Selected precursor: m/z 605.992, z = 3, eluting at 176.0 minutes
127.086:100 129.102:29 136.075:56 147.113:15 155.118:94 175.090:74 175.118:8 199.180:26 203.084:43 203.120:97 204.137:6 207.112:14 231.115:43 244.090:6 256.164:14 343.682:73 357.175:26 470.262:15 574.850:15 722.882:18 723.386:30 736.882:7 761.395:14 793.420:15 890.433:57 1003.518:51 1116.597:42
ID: VMIDAGLLIENAESGKR (prob. 90%)
Monoisotopic mass: 1814.9560 Da; Matched intensity: 38%; Bond coverage: 7 of 16; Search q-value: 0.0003; Organism: Pseudomonas putida
Peaks accounted for: {"y1+": 175.118, "a2+": 203.120, "b2+": 231.115, "int DAG": 244.090, "int IEN": 357.175, "int LIEN": 470.262, "y14++": 736.882, "y7+": 761.395, "y15++": 793.420, "y8+": 890.433, "y9+": 1003.518, "y10+": 1116.597}

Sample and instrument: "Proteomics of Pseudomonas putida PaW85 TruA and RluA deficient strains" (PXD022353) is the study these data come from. This sample is of Pseudomonas putida KT2440 origin. Sample details: strain: PaW85 (KT2440 isogenic); material: whole cells; genotype: rluA deletion; medium: M9 glucose + casamino acids; time: mid-log phase. The proteins had been digested by trypsin. Instrument: LTQ Orbitrap XL.